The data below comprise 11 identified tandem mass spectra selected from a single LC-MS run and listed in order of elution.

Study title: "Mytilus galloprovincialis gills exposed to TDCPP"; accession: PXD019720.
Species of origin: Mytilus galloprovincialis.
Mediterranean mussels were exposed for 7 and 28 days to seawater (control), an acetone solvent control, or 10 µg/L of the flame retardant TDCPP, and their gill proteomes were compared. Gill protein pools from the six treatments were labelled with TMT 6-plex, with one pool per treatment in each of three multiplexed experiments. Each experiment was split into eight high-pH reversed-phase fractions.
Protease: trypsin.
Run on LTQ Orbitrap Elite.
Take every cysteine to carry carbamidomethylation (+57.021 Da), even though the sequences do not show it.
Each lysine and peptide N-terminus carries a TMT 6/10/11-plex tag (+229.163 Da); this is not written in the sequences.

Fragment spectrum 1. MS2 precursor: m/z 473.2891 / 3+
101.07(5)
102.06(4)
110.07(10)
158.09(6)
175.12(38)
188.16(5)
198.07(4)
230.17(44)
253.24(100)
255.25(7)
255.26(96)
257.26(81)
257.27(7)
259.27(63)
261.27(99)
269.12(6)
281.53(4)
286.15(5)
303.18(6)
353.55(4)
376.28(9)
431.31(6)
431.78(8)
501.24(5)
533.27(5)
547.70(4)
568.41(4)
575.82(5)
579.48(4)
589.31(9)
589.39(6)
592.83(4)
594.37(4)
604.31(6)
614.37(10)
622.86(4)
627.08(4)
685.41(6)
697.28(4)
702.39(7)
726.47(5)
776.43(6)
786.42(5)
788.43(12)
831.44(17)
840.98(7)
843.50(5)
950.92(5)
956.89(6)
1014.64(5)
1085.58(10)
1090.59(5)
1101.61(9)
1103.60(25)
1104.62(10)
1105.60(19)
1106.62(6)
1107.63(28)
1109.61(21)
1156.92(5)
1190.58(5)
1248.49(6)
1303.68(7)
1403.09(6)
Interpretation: KELANTQR
P(correct): 90%
Alternatives: none close
Explained peaks:
imm. Q 101.07
imm. E 102.06
y1-NH3 158.09
y1 175.12
cleaved tag 230.17
y2-NH3 286.15
y2 303.18
y4-NH3 501.24
y5 589.31
y6 702.39
y7 831.44
b5 1014.64

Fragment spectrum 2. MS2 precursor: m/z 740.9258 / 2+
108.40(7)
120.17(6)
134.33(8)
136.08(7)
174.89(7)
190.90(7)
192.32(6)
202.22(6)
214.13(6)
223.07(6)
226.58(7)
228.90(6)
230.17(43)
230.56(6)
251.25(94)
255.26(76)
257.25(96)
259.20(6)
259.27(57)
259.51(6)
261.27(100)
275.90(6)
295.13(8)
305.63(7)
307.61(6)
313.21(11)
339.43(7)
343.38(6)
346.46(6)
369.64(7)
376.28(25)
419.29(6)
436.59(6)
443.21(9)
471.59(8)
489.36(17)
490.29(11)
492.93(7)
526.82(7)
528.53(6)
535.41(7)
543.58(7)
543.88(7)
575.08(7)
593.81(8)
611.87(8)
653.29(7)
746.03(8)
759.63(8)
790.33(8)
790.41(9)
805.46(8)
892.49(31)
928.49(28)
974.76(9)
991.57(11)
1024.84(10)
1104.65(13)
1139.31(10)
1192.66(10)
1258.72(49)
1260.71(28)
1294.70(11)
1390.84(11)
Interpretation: M(+15.99)LVSGSGDIK
P(correct): 90%
Alternatives: none close
Explained peaks:
cleaved tag 230.17
y1 376.28
y2 489.36
b2 490.29
y6 805.46
y7 892.49
b8-CH4SO 928.49
y8 991.57
y9 1104.65

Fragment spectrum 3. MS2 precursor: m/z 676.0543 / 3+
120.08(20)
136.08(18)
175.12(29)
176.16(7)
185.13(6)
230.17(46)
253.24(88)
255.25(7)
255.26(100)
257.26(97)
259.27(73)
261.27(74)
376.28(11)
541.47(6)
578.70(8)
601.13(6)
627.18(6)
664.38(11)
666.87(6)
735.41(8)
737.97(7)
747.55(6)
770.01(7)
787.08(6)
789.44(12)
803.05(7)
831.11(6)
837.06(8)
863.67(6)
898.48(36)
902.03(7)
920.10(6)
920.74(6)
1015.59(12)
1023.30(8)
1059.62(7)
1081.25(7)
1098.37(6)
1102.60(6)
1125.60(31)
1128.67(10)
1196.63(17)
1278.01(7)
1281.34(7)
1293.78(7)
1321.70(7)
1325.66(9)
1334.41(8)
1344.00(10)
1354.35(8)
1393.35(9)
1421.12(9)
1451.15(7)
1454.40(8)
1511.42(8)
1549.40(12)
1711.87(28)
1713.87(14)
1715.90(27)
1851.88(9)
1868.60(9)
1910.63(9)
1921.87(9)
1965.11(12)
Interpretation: KNEAGGIYATGFIAR
P(correct): 99%
Alternatives: none close
Explained peaks:
imm. F 120.08
imm. Y 136.08
y1 175.12
cleaved tag 230.17
y6 664.38
y7 735.41
y8 898.48
b6 1015.59
y11 1125.60
b7 1128.67
y12 1196.63
y13 1325.66

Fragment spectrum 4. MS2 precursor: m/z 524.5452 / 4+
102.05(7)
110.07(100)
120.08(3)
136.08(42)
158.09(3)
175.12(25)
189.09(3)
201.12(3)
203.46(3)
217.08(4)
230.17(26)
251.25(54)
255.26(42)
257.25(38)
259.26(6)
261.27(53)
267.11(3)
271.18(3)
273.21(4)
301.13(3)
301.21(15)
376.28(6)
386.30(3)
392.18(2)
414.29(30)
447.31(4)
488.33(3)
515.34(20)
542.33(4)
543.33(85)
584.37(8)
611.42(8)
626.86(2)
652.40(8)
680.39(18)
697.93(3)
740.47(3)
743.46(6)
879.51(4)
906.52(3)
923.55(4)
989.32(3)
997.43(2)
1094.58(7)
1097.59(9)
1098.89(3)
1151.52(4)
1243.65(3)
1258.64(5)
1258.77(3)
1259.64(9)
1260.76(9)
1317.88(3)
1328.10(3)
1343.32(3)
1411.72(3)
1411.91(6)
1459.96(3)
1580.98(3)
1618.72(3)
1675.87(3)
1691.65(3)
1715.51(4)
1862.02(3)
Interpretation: ALEHYTDLYDIKR
P(correct): 99%
Alternatives: none close
Explained peaks:
imm. E 102.05
imm. H 110.07
imm. Y 136.08
y1-NH3 158.09
y1 175.12
TD-CO internal 189.09
TD internal 217.08
cleaved tag 230.17
EH internal 267.11
a1 273.21
HY internal 301.13
b1 301.21
a2 386.30
DLY internal 392.18
b2 414.29
a3 515.34
b3 543.33
y8²⁺ 626.86
a4 652.40
b4 680.39
y4-NH3 743.46
y5-NH3 906.52
y5 923.55

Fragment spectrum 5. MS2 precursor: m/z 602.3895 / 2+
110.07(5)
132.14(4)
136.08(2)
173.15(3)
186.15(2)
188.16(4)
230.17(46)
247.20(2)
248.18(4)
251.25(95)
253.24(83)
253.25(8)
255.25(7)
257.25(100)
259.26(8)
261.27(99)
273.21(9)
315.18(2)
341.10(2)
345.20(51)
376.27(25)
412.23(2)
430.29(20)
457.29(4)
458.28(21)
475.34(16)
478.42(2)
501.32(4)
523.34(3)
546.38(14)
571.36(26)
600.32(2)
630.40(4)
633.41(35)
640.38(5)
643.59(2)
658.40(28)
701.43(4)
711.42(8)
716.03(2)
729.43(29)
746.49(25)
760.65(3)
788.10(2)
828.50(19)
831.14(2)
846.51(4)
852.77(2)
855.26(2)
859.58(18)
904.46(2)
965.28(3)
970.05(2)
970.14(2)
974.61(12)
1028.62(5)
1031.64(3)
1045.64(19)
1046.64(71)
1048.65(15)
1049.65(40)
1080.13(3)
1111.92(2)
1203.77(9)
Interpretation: DILSAVK
P(correct): 99%
Alternatives: none close
Explained peaks:
cleaved tag 230.17
b1 345.20
y1 376.27
a2 430.29
b2 458.28
y2 475.34
y3 546.38
b3 571.36
a4 630.40
y4 633.41
b4-H2O 640.38
b4 658.40
a5 701.43
b5-H2O 711.42
b5 729.43
y5 746.49
b6 828.50
y6 859.58
precursor 1203.77

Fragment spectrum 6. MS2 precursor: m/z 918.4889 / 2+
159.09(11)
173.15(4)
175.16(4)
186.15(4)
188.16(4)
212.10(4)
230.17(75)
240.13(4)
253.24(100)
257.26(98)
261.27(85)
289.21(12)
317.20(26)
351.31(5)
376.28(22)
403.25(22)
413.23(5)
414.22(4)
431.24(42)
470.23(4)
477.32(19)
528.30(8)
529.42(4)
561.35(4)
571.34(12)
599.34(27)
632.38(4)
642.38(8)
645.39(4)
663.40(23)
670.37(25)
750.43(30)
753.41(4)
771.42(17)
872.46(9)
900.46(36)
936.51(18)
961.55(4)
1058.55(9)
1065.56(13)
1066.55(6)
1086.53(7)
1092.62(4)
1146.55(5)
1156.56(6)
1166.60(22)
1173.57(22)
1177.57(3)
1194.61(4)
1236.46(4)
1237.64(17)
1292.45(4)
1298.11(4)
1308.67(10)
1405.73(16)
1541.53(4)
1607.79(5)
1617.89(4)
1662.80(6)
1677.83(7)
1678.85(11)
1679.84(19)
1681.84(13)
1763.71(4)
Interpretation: SNPAATEWSWTK
P(correct): 99%
Alternatives: none close
Explained peaks:
imm. W 159.09
NP internal 212.10
cleaved tag 230.17
PAA internal 240.13
a1 289.21
b1 317.20
y1 376.28
a2 403.25
b2-H2O 413.23
b2-NH3 414.22
b2 431.24
PAATE internal 470.23
y2 477.32
b3 528.30
a4 571.34
b4 599.34
a5 642.38
y3-H2O 645.39
y3 663.40
b5 670.37
y4 750.43
b6-H2O 753.41
b6 771.42
a7 872.46
b7 900.46
y5 936.51
a8 1058.55
y6 1065.56
b8 1086.53
y7 1166.60
b9 1173.57
y8 1237.64
y9 1308.67
y10 1405.73

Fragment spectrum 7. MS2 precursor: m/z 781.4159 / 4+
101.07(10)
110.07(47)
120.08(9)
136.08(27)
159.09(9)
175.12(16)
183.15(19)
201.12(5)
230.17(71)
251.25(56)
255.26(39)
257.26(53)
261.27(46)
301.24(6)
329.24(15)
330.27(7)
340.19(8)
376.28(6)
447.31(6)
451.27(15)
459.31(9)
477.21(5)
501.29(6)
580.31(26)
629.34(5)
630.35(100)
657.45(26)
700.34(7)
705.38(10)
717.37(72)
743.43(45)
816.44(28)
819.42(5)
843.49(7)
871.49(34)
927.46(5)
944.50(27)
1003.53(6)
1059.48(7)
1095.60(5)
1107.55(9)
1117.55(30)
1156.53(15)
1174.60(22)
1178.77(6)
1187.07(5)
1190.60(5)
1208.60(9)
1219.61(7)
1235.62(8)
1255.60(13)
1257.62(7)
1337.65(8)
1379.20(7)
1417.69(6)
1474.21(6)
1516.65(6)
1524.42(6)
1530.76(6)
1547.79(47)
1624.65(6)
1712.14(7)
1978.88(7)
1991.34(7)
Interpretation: VWDLQMDTKPIETYQVHEYLR
P(correct): 99%
Alternatives: none close
Explained peaks:
imm. Q 101.07
imm. H 110.07
imm. Y 136.08
imm. W 159.09
y1 175.12
cleaved tag 230.17
a1 301.24
b1 329.24
PIE internal 340.19
y3 451.27
TK internal 459.31
y4 580.31
b3 630.35
y5-NH3 700.34
MDTK internal 705.38
y5 717.37
b4 743.43
y6 816.44
a5 843.49
b5 871.49
y7-NH3 927.46
y7 944.50
y8 1107.55
b7 1117.55
y17²⁺ 1190.60
y9 1208.60
y10 1337.65
y12-NH3 1530.76
y12 1547.79

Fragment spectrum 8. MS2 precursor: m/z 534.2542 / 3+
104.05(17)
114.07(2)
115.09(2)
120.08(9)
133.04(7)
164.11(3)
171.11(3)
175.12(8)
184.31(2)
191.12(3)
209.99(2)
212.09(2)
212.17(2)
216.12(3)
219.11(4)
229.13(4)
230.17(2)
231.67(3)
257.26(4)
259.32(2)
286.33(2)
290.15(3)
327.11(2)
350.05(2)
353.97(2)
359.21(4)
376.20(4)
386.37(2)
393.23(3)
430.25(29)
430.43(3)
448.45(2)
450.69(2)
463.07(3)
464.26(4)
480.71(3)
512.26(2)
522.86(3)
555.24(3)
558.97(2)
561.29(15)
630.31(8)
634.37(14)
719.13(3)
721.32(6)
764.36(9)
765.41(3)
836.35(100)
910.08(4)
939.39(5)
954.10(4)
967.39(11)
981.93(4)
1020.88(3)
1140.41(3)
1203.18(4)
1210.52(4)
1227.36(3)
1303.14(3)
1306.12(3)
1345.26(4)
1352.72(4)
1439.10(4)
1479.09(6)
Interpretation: EAMCDMVAAFAR
P(correct): 99%
Alternatives: none close
Explained peaks:
imm. M 104.05
imm. F 120.08
imm. C(cam) 133.04
VA internal 171.11
y1 175.12
AF-CO internal 191.12
AF internal 219.11
y2-NH3 229.13
cleaved tag 230.17
AAF internal 290.15
b1 359.21
y3-NH3 376.20
y3 393.23
b2 430.25
y4 464.26
b3 561.29
y6 634.37
b4 721.32
y7 765.41
b5 836.35
a6 939.39
b6 967.39

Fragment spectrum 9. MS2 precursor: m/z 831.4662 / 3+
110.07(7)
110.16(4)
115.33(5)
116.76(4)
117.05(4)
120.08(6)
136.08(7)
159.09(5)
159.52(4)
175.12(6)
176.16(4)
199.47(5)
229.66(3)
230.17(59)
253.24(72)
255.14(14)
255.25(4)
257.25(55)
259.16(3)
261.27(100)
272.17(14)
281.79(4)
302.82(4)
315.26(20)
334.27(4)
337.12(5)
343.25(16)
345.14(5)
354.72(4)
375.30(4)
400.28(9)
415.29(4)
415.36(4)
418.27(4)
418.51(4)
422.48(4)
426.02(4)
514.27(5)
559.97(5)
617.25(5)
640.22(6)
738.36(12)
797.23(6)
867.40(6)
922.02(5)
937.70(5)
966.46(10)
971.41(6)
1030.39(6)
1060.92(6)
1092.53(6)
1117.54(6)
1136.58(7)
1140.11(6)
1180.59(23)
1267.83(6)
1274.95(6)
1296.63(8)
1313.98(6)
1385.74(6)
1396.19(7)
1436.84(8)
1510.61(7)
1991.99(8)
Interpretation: IGPITEKDTLVEYAMTPR
P(correct): 90%
Alternatives: none close
Explained peaks:
imm. Y 136.08
y1 175.12
cleaved tag 230.17
y2-NH3 255.14
y2 272.17
a1 315.26
b1 343.25
b2 400.28
y6 738.36
y7 867.40
y8 966.46
y10 1180.59

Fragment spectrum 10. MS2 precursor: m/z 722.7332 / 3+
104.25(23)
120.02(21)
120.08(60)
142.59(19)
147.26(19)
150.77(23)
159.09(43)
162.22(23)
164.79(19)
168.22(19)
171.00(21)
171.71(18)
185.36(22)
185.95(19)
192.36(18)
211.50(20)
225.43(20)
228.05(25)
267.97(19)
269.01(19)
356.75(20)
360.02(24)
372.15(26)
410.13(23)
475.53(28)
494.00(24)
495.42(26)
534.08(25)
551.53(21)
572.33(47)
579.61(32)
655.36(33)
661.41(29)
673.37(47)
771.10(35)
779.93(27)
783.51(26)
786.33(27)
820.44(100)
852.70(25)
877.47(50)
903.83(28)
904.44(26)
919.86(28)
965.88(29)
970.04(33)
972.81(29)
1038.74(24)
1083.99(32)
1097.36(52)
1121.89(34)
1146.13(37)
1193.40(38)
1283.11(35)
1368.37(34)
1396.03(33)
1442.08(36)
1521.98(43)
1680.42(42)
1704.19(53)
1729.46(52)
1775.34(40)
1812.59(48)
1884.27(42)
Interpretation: DVQTFWLGITDGDLK
P(correct): 90%
Alternatives: none close
Explained peaks:
imm. F 120.08
imm. W 159.09
b3 572.33
b4-H2O 655.36
y4 661.41
b4 673.37
b5 820.44
y6 877.47

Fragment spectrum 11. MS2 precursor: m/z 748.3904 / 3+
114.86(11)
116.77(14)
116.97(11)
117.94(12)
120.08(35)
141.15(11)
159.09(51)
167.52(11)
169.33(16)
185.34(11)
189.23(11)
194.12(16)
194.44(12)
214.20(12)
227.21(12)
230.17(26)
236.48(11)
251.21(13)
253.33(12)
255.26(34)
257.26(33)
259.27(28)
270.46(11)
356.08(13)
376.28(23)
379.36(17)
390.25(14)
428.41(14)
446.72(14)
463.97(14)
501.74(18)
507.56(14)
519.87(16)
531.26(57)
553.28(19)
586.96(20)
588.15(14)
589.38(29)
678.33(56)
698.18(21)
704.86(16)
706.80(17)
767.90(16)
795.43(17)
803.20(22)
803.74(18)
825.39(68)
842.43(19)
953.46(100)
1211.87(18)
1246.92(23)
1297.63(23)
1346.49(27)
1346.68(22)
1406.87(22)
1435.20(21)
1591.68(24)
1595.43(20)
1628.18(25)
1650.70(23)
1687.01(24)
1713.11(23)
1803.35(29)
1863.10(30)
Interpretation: DADFFQWLCIENVK
P(correct): 90%
Alternatives: none close
Explained peaks:
imm. F 120.08
imm. W 159.09
cleaved tag 230.17
y1 376.28
b3 531.26
y3 589.38
b4 678.33
b5 825.39
b6 953.46